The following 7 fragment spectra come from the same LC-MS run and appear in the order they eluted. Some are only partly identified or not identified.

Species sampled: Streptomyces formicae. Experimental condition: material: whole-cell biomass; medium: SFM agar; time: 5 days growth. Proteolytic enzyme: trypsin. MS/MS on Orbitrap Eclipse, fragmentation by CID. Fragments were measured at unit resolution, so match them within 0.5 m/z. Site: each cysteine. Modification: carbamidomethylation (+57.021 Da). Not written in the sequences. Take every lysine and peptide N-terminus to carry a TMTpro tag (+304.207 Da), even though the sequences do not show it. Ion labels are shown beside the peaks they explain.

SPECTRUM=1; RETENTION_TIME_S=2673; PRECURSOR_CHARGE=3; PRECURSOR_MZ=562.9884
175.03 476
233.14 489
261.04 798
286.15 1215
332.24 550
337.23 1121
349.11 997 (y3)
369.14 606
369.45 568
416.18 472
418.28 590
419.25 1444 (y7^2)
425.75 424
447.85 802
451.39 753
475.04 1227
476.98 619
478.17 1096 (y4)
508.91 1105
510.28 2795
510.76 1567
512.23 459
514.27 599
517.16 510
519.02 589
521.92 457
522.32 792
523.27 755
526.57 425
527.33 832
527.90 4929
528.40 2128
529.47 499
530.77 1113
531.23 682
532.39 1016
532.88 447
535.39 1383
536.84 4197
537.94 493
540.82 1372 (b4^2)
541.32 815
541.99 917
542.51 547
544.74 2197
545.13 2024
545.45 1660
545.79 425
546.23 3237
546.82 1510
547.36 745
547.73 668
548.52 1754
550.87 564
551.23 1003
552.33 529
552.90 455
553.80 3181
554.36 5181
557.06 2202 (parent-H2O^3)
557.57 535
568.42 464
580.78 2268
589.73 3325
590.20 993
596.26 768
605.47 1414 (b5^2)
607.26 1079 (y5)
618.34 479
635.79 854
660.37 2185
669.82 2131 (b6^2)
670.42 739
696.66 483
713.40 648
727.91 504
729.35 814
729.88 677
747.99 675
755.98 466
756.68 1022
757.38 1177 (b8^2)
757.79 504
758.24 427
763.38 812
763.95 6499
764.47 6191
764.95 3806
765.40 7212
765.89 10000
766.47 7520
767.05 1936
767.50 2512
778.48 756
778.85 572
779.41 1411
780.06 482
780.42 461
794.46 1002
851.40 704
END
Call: KLTEEESSR, medium, 65%

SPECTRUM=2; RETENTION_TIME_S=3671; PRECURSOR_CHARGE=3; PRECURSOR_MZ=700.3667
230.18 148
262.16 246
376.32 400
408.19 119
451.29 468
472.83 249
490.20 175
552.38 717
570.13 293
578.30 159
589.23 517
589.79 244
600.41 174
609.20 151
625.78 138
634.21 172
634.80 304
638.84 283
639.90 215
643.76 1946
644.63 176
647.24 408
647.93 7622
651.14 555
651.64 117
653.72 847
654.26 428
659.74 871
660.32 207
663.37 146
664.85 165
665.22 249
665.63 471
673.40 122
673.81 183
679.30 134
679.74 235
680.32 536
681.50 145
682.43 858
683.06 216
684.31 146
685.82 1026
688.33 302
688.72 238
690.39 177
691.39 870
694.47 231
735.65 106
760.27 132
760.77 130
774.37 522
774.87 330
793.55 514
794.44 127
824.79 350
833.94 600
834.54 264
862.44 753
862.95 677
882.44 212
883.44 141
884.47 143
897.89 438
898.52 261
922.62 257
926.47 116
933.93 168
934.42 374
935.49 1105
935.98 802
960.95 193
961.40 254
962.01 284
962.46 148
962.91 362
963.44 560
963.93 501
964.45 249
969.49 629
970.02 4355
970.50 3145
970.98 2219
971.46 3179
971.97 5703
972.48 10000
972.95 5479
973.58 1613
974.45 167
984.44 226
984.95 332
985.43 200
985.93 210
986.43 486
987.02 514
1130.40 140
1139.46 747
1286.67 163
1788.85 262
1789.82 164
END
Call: unknown

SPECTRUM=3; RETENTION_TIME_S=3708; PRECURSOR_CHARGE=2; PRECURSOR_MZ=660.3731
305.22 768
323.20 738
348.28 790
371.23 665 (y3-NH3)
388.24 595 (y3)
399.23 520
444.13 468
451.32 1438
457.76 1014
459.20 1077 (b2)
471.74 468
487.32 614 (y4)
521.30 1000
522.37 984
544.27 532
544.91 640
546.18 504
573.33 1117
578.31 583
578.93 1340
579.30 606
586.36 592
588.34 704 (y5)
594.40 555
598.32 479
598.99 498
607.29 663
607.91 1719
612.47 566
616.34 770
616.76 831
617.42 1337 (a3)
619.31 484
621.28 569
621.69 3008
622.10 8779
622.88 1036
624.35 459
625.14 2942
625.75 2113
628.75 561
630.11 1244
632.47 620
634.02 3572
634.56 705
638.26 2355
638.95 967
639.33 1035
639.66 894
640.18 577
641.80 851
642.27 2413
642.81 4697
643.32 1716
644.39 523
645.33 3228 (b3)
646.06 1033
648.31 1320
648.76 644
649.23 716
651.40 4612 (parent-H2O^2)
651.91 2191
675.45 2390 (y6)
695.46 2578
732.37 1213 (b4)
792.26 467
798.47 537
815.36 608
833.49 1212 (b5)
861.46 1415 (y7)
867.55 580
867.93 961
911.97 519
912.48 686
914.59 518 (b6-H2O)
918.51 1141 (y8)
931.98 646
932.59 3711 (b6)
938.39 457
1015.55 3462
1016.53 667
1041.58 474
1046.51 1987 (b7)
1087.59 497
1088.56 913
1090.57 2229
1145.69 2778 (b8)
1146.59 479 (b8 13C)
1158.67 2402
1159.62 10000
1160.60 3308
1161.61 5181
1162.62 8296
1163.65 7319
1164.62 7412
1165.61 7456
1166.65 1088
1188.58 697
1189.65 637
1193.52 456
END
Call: PGWSTVNVR, fairly high, 90%
Calculated monoisotopic mass: 1318.7318 Da | Intensity explained: 18% | Bond coverage: 8 of 8 | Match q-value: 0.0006 | Order taken from the database: none

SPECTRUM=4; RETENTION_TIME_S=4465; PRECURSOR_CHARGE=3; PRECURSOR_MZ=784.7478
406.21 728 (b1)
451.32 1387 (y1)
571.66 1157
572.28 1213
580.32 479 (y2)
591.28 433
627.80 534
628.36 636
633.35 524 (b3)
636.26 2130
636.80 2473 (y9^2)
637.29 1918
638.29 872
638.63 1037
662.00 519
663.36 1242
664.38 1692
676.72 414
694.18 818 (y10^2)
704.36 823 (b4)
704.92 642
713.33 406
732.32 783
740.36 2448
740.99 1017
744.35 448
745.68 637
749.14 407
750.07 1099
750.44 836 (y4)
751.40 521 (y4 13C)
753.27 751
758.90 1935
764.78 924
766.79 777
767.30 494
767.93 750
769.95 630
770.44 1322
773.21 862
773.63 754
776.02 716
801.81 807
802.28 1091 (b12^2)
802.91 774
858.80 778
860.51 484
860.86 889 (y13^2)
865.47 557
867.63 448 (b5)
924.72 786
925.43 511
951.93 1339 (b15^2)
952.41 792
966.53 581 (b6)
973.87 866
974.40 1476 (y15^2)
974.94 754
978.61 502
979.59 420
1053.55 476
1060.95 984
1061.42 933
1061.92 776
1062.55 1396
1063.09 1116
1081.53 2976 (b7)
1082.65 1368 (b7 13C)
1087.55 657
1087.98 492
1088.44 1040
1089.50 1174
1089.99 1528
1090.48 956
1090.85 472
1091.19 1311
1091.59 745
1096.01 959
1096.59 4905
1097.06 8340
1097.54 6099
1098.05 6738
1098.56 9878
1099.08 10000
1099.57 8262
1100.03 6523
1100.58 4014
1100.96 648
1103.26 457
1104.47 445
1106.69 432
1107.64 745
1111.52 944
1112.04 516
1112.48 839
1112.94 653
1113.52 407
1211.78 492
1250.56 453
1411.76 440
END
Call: TVQAYVDEANANLGEK with a sodium ion in place of a proton (+21.982 Da); the site is not settled, low, 40%

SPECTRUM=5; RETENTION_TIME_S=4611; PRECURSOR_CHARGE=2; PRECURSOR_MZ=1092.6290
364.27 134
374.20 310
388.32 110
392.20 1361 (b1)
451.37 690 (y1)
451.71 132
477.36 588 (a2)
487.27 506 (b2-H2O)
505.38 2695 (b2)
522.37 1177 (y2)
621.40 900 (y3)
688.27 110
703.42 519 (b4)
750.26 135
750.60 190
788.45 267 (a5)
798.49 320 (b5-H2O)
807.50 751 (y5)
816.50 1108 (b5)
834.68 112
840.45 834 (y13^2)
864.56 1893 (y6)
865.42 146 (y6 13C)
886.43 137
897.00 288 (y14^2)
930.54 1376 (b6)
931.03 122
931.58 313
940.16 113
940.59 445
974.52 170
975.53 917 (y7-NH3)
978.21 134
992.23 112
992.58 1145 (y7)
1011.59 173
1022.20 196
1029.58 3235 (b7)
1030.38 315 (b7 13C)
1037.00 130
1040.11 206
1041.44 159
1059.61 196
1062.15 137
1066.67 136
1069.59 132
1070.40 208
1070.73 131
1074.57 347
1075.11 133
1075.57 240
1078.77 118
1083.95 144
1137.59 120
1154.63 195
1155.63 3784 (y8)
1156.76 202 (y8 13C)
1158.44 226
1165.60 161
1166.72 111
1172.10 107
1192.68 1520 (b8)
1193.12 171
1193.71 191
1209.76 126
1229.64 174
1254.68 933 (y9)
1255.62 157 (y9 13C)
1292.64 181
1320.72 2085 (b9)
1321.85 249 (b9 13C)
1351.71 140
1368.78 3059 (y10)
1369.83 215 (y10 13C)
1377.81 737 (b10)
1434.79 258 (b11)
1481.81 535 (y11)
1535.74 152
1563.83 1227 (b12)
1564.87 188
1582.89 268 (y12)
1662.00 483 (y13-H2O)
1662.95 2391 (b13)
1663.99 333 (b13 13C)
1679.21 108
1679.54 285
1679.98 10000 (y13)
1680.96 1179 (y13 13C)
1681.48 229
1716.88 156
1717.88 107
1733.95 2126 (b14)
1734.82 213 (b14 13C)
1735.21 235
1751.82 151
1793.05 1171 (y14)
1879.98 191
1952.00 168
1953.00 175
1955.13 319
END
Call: SIPTLNVYQGGEVAK, high, 99%
Calculated monoisotopic mass: 2183.2447 Da | Intensity explained: 85% | Bond coverage: 14 of 14 | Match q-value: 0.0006 | Order taken from the database: none

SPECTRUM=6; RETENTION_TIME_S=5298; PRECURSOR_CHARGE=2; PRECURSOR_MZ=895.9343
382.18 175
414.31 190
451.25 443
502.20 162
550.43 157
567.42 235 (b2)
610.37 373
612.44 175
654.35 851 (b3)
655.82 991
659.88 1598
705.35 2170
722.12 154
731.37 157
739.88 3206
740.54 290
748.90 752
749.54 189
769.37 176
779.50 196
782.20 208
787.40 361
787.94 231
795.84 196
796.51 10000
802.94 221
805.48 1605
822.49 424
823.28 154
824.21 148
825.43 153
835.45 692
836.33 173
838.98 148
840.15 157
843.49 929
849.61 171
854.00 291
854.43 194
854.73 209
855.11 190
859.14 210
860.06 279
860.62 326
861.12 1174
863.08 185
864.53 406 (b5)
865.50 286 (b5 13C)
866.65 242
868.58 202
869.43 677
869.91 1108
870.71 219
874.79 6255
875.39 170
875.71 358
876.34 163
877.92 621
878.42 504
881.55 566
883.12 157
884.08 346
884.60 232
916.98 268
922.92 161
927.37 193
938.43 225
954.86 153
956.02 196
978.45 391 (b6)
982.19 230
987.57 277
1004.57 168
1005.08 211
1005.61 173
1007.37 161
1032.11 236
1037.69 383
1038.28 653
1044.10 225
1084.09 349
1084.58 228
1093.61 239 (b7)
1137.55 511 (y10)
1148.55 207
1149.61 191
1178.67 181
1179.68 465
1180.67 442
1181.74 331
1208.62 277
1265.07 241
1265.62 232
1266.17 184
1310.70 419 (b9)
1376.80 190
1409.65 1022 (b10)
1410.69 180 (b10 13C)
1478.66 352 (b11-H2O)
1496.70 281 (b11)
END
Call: DFSPLNDGCVSIY, fairly high, 90%
Calculated monoisotopic mass: 1789.8517 Da | Intensity explained: 9% | Bond coverage: 8 of 12 | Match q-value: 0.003 | Order taken from the database: D1-F2, P4-L5, G8-C9, I12-Y13

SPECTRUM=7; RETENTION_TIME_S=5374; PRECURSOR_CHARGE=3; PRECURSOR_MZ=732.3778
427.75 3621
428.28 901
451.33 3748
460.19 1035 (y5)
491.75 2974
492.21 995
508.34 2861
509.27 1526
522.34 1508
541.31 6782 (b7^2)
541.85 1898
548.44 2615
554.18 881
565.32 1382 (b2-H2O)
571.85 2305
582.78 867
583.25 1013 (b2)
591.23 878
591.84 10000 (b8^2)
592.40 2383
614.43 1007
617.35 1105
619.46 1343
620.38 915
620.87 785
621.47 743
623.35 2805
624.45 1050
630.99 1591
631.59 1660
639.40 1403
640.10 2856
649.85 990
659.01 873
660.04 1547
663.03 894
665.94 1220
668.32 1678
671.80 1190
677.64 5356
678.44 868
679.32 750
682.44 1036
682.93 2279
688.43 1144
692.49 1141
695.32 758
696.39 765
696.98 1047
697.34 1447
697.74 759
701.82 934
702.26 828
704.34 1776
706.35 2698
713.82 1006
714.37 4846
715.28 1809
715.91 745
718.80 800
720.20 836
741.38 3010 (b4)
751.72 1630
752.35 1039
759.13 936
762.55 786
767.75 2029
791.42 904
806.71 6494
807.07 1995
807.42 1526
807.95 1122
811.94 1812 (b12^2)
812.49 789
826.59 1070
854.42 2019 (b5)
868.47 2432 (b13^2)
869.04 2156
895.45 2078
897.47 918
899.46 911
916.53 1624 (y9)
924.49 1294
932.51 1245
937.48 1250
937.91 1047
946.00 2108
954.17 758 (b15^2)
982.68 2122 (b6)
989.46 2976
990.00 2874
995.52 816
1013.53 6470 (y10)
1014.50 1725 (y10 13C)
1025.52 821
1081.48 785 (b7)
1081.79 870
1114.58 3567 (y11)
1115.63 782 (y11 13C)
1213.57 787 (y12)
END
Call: DYSALQVTPDDLLGNAQA, fairly high, 90%
Calculated monoisotopic mass: 2194.1078 Da | Intensity explained: 27% | Bond coverage: 10 of 17 | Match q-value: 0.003 | Order taken from the database: D1-Y2, S3-A4, D10-L12, G14-N15, A16-A18